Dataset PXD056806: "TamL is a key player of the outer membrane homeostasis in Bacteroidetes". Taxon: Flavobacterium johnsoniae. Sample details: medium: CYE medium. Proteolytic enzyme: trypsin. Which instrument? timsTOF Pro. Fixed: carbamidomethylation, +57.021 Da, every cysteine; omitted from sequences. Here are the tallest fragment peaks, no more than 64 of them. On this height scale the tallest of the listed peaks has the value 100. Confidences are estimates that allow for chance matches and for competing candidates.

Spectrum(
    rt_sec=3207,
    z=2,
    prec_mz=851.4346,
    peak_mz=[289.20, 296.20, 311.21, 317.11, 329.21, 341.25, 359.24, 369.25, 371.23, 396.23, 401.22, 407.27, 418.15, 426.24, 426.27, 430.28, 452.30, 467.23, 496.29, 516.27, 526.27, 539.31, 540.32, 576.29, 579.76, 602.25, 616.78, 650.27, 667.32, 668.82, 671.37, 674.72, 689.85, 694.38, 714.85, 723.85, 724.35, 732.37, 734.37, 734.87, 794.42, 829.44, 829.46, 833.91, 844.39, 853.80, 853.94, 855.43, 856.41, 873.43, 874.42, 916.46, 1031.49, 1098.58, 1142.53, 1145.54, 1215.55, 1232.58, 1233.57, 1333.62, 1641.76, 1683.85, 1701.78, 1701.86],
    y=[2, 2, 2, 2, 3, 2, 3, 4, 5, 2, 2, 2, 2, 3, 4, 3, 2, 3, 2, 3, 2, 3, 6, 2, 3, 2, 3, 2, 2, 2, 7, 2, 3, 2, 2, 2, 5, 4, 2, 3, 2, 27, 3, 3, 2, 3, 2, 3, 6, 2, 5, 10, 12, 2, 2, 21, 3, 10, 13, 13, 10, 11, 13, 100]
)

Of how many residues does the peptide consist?
18 amino acid residues.

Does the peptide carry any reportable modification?
No, nothing to report.

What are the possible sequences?
VGVLTSGGDSPGMNAAIR (0.99)

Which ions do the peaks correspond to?
int. SGGD at 317.11, a4 at 341.25, y3 at 359.24, b4 at 369.25, int. GVLT at 371.23, y4 at 430.28, y13++ at 616.78, y14++ at 667.32, b8 at 671.37, y15-H2O++ at 714.85, y15++ at 723.85, y7 at 732.37, y8 at 829.44, b10-H2O at 855.43, b10 at 873.43, y9 at 916.46, y10 at 1031.49, y12 at 1145.54, y13-NH3 at 1215.55, y13 at 1232.58, y14 at 1333.62, precursor at 1701.86

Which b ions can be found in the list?
b4, b8 and b10.

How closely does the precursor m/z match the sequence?
The theoretical value, m/z 851.4331, yields a relative error of +1.8 ppm.

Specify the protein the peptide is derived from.
ATP-dependent 6-phosphofructokinase (pfkA, A0A1M5IE94), residues 8 to 25.